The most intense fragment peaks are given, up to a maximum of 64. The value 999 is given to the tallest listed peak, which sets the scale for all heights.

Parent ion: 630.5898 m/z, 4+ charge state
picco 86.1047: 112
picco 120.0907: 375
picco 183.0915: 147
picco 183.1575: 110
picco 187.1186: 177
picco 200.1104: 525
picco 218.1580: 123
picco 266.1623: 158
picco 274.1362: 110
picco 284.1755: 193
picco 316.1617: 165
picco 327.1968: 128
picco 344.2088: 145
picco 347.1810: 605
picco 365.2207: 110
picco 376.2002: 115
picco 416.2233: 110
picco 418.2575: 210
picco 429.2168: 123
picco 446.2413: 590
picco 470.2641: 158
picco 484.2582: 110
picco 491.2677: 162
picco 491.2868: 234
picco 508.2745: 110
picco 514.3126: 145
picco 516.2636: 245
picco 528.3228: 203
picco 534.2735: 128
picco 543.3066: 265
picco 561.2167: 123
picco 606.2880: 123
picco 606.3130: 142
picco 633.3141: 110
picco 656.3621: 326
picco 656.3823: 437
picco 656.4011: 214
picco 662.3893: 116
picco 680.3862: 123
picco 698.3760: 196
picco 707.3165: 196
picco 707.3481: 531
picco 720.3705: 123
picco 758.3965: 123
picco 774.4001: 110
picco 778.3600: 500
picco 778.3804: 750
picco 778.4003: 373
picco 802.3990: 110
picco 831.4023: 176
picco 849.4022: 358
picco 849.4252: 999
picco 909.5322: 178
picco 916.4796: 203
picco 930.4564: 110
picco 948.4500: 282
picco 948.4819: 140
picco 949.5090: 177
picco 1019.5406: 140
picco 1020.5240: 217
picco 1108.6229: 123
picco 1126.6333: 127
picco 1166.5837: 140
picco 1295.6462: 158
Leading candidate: AQFVPLPVSVSVEFAVAATDC[+57.0215]IAK (probable, 90%)
Chemical formula: C115H183N27O34S
Calculated mass: 2518.3141 Da
Precursor mass error: +6.3 ppm
Bond coverage: 10 of 23
From protein: Alpha-2-HS-glycoprotein (AHSG, P12763)
Order not shown by the fragments: A1-V4, P5-L6, P7-V12, F14-A15, C21-K24
Annotation:
- y7, 778.3804
- b4, 446.2413
- y6, 707.3481
- b6, 656.3823
- y8, 849.4022
- y8-H2O, 831.4023
- y4, 491.2677
- y12, 1295.6462
- internal PVSVS, 470.2641
- y9, 948.4819
- y11, 1166.5837
- b4-NH3, 429.2168
- y5, 606.2880
- b11-NH3, 1108.6229
- y9-H2O, 930.4564

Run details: The sample comes from Homo sapiens. Digestion was done with trypsin. Instrument | TripleTOF 5600.